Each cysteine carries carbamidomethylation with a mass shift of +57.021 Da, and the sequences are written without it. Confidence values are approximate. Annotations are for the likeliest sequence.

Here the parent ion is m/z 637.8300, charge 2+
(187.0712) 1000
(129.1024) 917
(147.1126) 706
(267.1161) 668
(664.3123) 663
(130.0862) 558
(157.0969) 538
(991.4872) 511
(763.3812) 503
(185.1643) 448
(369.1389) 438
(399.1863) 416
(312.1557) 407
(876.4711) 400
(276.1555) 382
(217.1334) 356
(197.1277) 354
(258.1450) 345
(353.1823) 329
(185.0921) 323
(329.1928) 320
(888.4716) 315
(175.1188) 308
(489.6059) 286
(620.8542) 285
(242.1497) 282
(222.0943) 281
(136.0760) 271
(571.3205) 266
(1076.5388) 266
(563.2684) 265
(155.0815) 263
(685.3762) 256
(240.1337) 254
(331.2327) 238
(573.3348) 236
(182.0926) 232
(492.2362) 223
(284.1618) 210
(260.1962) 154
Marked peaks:
ion	m/z
y1-18	129.1024
y1-17	130.0862
y1	147.1126
a2	157.0969
b2	185.0921
y2-18	258.1450
y2	276.1555
b3	284.1618
int(PVD)	312.1557
b4	399.1863
y4	492.2362
y5	563.2684
y6	664.3123
y7	763.3812
y8	876.4711
y9	991.4872
Best candidate: SPVDLVTATDQ[+0.9840]K [99%]
Mods: deamidation on Q11
Molecular formula: C54H91N13O22
Theoretical neutral mass: 1273.6402 Da
Precursor mass error: +4.1 ppm
Explained intensity: 48%
Bonds covered: 9 of 11
From protein: Inositol monophosphatase 1 (IMPA1, P29218)
Neutral mass: 1273.645 Da

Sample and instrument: The origin of the sample is Homo sapiens. Fragmentation was done with HCD.